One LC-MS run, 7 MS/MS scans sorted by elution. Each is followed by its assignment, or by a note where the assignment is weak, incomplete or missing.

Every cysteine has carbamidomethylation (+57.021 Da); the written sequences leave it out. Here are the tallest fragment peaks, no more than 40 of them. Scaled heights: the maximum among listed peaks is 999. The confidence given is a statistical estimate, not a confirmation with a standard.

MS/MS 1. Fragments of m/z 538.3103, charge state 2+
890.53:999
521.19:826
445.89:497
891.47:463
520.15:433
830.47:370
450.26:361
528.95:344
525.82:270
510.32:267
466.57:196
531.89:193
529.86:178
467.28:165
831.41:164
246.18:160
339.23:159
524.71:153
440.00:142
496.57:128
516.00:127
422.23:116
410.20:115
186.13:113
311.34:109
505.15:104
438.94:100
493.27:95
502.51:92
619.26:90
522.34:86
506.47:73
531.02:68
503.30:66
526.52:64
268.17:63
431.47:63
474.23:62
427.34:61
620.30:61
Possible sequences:
* ALGQLFAEVK: 35%
* PRRPEGHVK: 10%
* another sequence or form: 55%
Matched peaks, assuming the first: 246.18 is y2, 528.95 is parent-H2O^2, 830.47 is b8, 831.41 is b8 iso1, 891.47 is y8

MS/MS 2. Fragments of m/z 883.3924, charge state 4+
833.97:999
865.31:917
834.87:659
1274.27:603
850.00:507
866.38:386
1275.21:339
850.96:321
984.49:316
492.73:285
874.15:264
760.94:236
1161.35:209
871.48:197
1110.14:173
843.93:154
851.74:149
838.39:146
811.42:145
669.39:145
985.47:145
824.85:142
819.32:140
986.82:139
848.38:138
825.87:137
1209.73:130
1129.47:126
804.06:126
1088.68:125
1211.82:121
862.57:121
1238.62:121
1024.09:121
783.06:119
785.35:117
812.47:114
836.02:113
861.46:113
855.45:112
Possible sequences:
* KRVEEPDEEPM[+15.9949]EEETAMQQDEPQADVAQAGK: 25%
* KRVEEPDEEPMEEETAM[+15.9949]QQDEPQADVAQAGK: 15%
* another sequence or form: 60%
Matched peaks, assuming the first: 492.73 is y10^2 or b8^2, 843.93 is y16^2, 850.00 is b21^3, 984.49 is y10, 985.47 is y10 iso1, 1110.14 is b29^3, 1161.35 is y21^2, 1209.73 is b20^2 or b10, 1274.27 is b21^2

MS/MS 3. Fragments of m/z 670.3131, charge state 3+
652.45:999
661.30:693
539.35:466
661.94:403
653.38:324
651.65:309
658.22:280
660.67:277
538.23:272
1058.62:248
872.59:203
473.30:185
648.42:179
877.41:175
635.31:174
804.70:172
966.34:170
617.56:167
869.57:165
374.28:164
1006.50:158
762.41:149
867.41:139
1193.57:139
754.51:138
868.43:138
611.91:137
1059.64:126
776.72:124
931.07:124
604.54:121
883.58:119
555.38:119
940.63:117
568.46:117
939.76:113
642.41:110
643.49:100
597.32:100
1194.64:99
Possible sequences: unassigned

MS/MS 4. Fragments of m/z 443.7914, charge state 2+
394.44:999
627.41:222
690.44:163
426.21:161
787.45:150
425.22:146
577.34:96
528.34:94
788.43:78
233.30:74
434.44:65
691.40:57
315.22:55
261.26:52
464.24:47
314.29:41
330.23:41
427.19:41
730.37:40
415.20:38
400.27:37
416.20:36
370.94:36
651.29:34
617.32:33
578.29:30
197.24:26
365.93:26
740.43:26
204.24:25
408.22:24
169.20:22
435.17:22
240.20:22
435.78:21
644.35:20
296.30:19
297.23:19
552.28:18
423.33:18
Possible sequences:
* VPILVAFK: 90%
Matched peaks: 169.20 is a2, 197.24 is b2, 394.44 is y7^2, 423.33 is b4, 464.24 is y4, 577.34 is y5, 578.29 is y5 iso1, 690.44 is y6, 691.40 is y6 iso1, 740.43 is b7, 787.45 is y7, 788.43 is y7 iso1

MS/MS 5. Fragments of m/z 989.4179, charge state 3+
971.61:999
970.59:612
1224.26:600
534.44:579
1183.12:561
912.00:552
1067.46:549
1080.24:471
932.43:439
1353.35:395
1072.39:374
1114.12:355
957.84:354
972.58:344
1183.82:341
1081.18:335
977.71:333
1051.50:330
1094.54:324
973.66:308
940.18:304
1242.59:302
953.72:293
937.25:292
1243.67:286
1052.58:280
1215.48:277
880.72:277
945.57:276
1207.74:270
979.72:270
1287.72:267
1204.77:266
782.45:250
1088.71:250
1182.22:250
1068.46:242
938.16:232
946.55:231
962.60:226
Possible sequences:
* VLGSYPMDTELGTMSSDDPGMM[+15.9949]QNMSR: 65%
* VLGSYPMDTELGTMSSDDPGMMQNM[+15.9949]SR: 15%
* VLGSYPMDTELGTMSSDDPGM[+15.9949]MQNMSR: 5%
Matched peaks, assuming the first: 534.44 is y9^2, 782.45 is y6, 880.72 is y16^2, 937.25 is y17^2, 970.59 is y8, 1067.46 is y9, 1068.46 is y9 iso1, 1215.48 is y22-NH3^2 or y22-H2O^2, 1224.26 is y22^2, 1287.72 is b24^2, 1353.35 is b25^2

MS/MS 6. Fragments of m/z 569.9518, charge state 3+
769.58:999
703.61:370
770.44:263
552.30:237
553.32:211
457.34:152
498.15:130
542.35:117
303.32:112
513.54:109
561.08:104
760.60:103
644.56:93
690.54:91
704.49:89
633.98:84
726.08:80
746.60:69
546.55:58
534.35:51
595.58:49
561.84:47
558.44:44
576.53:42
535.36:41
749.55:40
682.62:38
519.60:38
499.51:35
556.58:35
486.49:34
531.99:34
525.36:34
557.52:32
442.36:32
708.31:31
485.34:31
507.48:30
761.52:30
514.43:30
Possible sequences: unassigned

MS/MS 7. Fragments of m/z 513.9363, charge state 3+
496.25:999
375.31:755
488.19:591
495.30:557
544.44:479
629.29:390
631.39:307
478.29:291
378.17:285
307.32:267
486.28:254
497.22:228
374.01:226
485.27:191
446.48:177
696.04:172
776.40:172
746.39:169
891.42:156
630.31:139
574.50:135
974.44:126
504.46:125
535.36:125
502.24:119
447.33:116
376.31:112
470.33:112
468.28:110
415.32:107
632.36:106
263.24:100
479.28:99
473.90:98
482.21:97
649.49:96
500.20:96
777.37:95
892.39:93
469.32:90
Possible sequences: no reliable match

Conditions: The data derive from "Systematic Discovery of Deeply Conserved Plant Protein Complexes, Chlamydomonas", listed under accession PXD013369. The sample comes from Chlamydomonas reinhardtii. Experimental condition: run type: fraction series; material: whole cells; fraction: 50. The protease here was trypsin. The technique used to fragment the peptides was CID. Low-resolution MS/MS; allow 0.5 m/z on fragment masses.